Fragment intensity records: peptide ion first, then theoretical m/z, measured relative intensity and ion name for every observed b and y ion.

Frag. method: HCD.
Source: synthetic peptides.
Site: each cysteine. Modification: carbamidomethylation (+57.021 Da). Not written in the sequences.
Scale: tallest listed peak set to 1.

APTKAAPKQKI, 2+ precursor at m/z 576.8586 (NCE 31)
260.1969 : 0.44 "y2"
398.2398 : 0.25 "b4"
469.2769 : 0.21 "b5"
492.8137 : 0.22 "y9 2+"
511.3113 : 1.00 "b10 2+"
540.3140 : 0.46 "b6"
541.3400 : 0.74 "y10 2+"
613.4032 : 0.51 "y5"
684.4403 : 0.31 "y6"
755.4774 : 0.49 "y7"
765.4617 : 0.23 "b8"
883.5724 : 0.21 "y8"
893.5203 : 0.30 "b9"
984.6201 : 0.24 "y9"

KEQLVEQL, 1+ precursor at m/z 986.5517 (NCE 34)
132.1019 : 0.02 "y1"
258.1448 : 0.42 "b2"
260.1605 : 0.13 "y2"
386.2034 : 0.55 "b3"
389.2031 : 0.06 "y3"
488.2715 : 0.02 "y4"
499.2875 : 0.79 "b4"
598.3559 : 1.00 "b5"
601.3555 : 0.03 "y5"
727.3985 : 0.50 "b6"
729.4141 : 0.03 "y6"
855.4570 : 0.28 "b7"

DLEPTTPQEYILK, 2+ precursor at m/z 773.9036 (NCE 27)
147.1128 : 0.04 "y1"
229.1183 : 0.44 "b2"
260.1969 : 0.05 "y2"
358.1609 : 0.13 "b3"
373.2809 : 0.02 "y3"
445.7527 : 0.07 "y7 2+"
496.2766 : 0.05 "y8 2+"
536.3442 : 0.04 "y4"
595.3268 : 1.00 "y10 2+"
657.3090 : 0.02 "b6"
659.8481 : 0.03 "y11 2+"
665.3868 : 0.02 "y5"
793.4454 : 0.01 "y6"
890.4982 : 0.45 "y7"
991.5459 : 0.13 "y8"
1092.5935 : 0.07 "y9"
1189.6464 : 0.53 "y10"
1318.6890 : 0.02 "y11"

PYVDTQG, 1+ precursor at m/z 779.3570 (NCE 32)
204.0979 : 0.09 "y2"
261.1234 : 1.00 "b2"
305.1456 : 0.08 "y3"
360.1918 : 0.29 "b3"
420.1725 : 0.03 "y4"
475.2187 : 0.51 "b4"
519.2409 : 0.03 "y5"
576.2664 : 0.11 "b5"
682.3043 : 0.01 "y6"
704.3250 : 0.07 "b6"

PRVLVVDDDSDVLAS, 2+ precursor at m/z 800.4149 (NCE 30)
106.0499 : 0.02 "y1"
177.0870 : 0.07 "y2"
254.1611 : 0.02 "b2"
290.1711 : 0.03 "y3"
353.2296 : 0.02 "b3"
447.7558 : 0.02 "b8 2+"
466.3136 : 0.06 "b4"
505.2693 : 0.06 "b9 2+"
548.7853 : 0.04 "b10 2+"
565.3820 : 0.12 "b5"
606.2988 : 1.00 "b11 2+"
655.8329 : 0.19 "b12 2+"
664.4504 : 0.11 "b6"
712.3750 : 0.03 "b13 2+"
747.8936 : 0.02 "b14 2+"
779.4774 : 0.07 "b7"
894.5043 : 0.04 "b8"
1009.5313 : 0.06 "b9"
1096.5634 : 0.03 "b10"
1211.5902 : 0.51 "b11"
1310.6587 : 0.26 "b12"
1423.7427 : 0.05 "b13"

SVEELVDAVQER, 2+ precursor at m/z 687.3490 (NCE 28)
175.1190 : 0.05 "y1"
187.1077 : 0.38 "b2"
304.1616 : 0.08 "y2"
316.1503 : 0.21 "b3"
432.2201 : 0.24 "y3"
445.1929 : 0.35 "b4"
531.2885 : 0.22 "y4"
558.2770 : 0.22 "b5"
594.2988 : 0.05 "y10 2+"
602.3256 : 0.31 "y5"
657.3454 : 0.06 "b6"
717.3526 : 1.00 "y6"
816.4210 : 0.88 "y7"
843.4094 : 0.05 "b8"
929.5051 : 0.46 "y8"
942.4778 : 0.03 "b9"
1058.5476 : 0.30 "y9"
1187.5902 : 0.28 "y10"

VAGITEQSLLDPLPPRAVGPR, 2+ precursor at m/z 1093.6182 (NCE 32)
175.1190 : 0.02 "y1"
228.1343 : 0.04 "b3"
329.1932 : 0.02 "y3"
341.2183 : 0.04 "b4"
428.2616 : 0.02 "y4"
499.2987 : 0.02 "y5"
530.3247 : 1.00 "y10 2+"
571.3086 : 0.02 "b6"
587.8382 : 0.01 "y11 2+"
699.3672 : 0.03 "b7"
786.3992 : 0.03 "b8"
808.4676 : 0.06 "y15 2+"
849.5054 : 0.05 "y8"
899.4833 : 0.04 "b9"
1008.5655 : 0.02 "y19 2+"
1012.5673 : 0.03 "b10"
1059.6422 : 0.64 "y10"
1127.5942 : 0.12 "b11"
1287.7532 : 0.01 "y12"

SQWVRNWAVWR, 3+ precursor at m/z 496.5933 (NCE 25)
216.0979 : 0.18 "b2"
361.1983 : 0.03 "y2"
402.1772 : 0.02 "b3"
460.2667 : 0.08 "y3"
479.2381 : 0.02 "b7 2+"
494.2672 : 0.06 "y7 2+"
531.3038 : 0.07 "y4"
543.8014 : 0.16 "y8 2+"
636.8411 : 1.00 "y9 2+"
700.8704 : 0.01 "y10 2+"
771.3896 : 0.01 "b6"

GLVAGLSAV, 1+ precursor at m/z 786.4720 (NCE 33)
118.0863 : 0.05 "y1"
171.1128 : 0.58 "b2"
189.1234 : 0.16 "y2"
270.1812 : 1.00 "b3"
276.1554 : 0.26 "y3"
341.2183 : 0.44 "b4"
389.2395 : 0.06 "y4"
398.2398 : 0.67 "b5"
446.2609 : 0.04 "y5"
511.3239 : 0.17 "b6"
517.2980 : 0.06 "y6"
598.3559 : 0.09 "b7"
616.3665 : 0.01 "y7"
669.3930 : 0.03 "b8"

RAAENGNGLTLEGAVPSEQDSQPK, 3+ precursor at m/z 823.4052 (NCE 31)
147.1128 : 0.10 "y1"
244.1656 : 0.17 "y2"
300.1484 : 0.10 "b6 2+"
357.1699 : 0.03 "b7 2+"
385.6806 : 0.08 "b8 2+"
428.2252 : 0.05 "b4"
459.2562 : 0.11 "y4"
492.7465 : 0.14 "b10 2+"
508.2382 : 0.30 "y9 2+"
542.2681 : 0.04 "b5"
549.2885 : 0.06 "b11 2+"
574.2831 : 0.06 "y5"
613.8098 : 0.05 "b12 2+"
642.3206 : 0.10 "b13 2+"
702.3417 : 0.04 "y6"
713.3325 : 0.09 "b7"
770.3540 : 0.11 "b8"
831.3843 : 0.07 "y7"
883.4380 : 0.27 "b9"
918.4163 : 0.12 "y8"
984.4857 : 0.24 "b10"
1015.4691 : 1.00 "y9"
1097.5698 : 0.10 "b11"
1114.5375 : 0.12 "y10"
1185.5746 : 0.04 "y11"
1226.6124 : 0.05 "b12"
1242.5961 : 0.08 "y12"
1283.6339 : 0.05 "b13"
1354.6710 : 0.14 "b14"
1453.7394 : 0.07 "b15"

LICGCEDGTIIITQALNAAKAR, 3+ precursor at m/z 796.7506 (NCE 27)
175.1190 : 0.03 "y1"
227.1754 : 0.19 "b2"
246.1561 : 0.03 "y2"
374.2510 : 0.03 "y3"
387.2061 : 0.14 "b3"
407.7483 : 0.01 "y8 2+"
444.2275 : 0.02 "b4"
445.2881 : 0.02 "y4"
471.7776 : 0.02 "y9 2+"
516.3253 : 0.03 "y5"
522.3015 : 0.06 "y10 2+"
578.8435 : 0.06 "y11 2+"
630.3682 : 0.10 "y6"
635.3855 : 0.06 "y12 2+"
691.9276 : 0.05 "y13 2+"
742.4514 : 0.03 "y14 2+"
743.4523 : 0.12 "y7"
770.9621 : 0.23 "y15 2+"
814.4894 : 0.13 "y8"
828.4756 : 0.21 "y16 2+"
848.3277 : 0.02 "b7"
892.9969 : 0.26 "y17 2+"
942.5479 : 0.11 "y9"
973.0122 : 0.24 "y18 2+"
1001.5229 : 0.63 "y19 2+"
1006.3969 : 0.07 "b9"
1043.5956 : 0.24 "y10"
1081.5382 : 1.00 "y20 2+"
1119.4810 : 0.06 "b10"
1138.0803 : 0.02 "y21 2+"
1156.6797 : 0.17 "y11"
1232.5649 : 0.02 "b11"
1269.7638 : 0.13 "y12"
1382.8478 : 0.04 "y13"
1483.8955 : 0.02 "y14"
1540.9170 : 0.01 "y15"